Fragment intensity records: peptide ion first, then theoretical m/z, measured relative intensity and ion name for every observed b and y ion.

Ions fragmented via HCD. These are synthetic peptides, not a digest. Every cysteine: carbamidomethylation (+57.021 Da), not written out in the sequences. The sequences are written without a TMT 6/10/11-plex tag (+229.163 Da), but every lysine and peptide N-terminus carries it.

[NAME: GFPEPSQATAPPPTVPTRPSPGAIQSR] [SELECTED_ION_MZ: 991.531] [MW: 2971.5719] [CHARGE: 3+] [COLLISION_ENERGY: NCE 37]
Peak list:
175.119 ... 25 y1
262.151 ... 5 y2
287.192 ... 49 b1
390.210 ... 4 y3
434.260 ... 89 b2
503.294 ... 2 y4
531.313 ... 7 b3
534.799 ... 2 y10^2
574.331 ... 1 y5
585.323 ... 1 y11^2
631.352 ... 1 y6
633.849 ... 10 y12^2
660.355 ... 100 b4
683.383 ... 5 y13^2
728.405 ... 8 y7
757.408 ... 3 b5
782.434 ... 5 y15^2
815.437 ... 2 y8
830.960 ... 12 y16^2
844.440 ... 13 b6
879.487 ... 72 y17^2
912.490 ... 30 y9
915.005 ... 15 y18^2
965.529 ... 15 y19^2
972.499 ... 12 b7
1001.047 ... 12 y20^2
1031.052 ... 2 b18^2
1043.536 ... 12 b8
1065.077 ... 4 y21^2
1108.593 ... 6 y22^2
1144.584 ... 14 b9
1157.119 ... 44 y23^2
1215.621 ... 20 b10
1221.640 ... 4 y24^2
1266.691 ... 4 y12
1270.167 ... 26 y25^2
1343.701 ... 2 y26^2
1399.737 ... 7 b26^2
1409.726 ... 30 b12
1757.966 ... 2 y17

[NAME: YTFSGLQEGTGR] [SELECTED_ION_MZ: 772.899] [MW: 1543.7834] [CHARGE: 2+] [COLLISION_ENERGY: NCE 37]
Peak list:
175.119 ... 46 y1
232.140 ... 13 y2
333.188 ... 7 y3
390.210 ... 100 y4
393.234 ... 82 b1
494.281 ... 53 b2
519.252 ... 13 y5
641.350 ... 30 b3
647.311 ... 10 y6
728.382 ... 27 b4
760.395 ... 7 y7
785.403 ... 80 b5
817.416 ... 19 y8
898.487 ... 39 b6
904.448 ... 27 y9
1026.546 ... 23 b7
1051.517 ... 28 y10
1152.564 ... 49 y11
1155.588 ... 13 b8
1212.610 ... 6 b9
1313.657 ... 2 b10
1370.679 ... 17 b11

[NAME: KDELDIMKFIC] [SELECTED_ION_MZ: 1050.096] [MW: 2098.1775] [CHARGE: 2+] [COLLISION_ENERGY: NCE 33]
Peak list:
179.048 ... 9 y1
530.308 ... 5 b5^2
587.428 ... 12 b1
702.455 ... 33 b2
796.459 ... 11 y4
830.999 ... 73 b8^2
831.498 ... 41 b3
904.533 ... 98 b9^2
927.499 ... 10 y5
944.582 ... 7 b4
961.075 ... 100 b10^2
1040.583 ... 36 y6
1059.609 ... 47 b5
1155.610 ... 6 y7
1172.693 ... 8 b6
1268.694 ... 5 y8
1303.733 ... 12 b7
1397.737 ... 11 y9
1512.764 ... 9 y10